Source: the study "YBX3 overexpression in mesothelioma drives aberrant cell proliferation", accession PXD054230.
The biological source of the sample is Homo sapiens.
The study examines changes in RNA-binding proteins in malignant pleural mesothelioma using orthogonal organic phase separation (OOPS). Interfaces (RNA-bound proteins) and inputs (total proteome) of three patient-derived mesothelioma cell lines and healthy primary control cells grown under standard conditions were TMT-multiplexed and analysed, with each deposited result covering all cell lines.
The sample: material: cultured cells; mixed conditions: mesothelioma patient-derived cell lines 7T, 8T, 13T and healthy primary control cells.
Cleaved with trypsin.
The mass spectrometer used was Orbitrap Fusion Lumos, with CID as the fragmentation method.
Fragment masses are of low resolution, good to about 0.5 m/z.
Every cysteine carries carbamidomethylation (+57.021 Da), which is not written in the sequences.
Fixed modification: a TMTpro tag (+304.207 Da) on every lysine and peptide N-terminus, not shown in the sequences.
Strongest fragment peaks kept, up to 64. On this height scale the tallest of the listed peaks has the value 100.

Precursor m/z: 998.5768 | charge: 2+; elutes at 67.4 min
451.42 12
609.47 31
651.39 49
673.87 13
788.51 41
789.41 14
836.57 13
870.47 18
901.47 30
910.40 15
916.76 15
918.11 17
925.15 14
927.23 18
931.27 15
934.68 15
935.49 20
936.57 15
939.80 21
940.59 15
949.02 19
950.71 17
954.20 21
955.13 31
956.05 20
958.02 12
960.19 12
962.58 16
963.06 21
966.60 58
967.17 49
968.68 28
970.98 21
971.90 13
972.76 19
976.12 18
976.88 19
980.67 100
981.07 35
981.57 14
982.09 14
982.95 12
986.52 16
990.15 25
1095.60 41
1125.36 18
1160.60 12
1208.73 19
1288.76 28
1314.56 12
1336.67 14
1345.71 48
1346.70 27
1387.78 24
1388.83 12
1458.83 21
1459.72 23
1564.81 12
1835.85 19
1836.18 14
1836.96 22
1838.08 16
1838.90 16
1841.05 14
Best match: QNLQLCVQVASK
Certainty: 50%
Other possibilities: QNLQICVQVASK 50%
Measured neutral mass: 1995.139 Da
Peak labels, taking the likeliest candidate: y1 = 451.42, y3 = 609.47, b4 = 788.51, b4 13C = 789.41, y5 = 836.57, b5 = 901.47, y6 = 935.49, y7 = 1095.60, b7 = 1160.60, y8 = 1208.73, b8 = 1288.76, y9 = 1336.67, b9 = 1387.78, b9 13C = 1388.83, b10 = 1458.83, b10 13C = 1459.72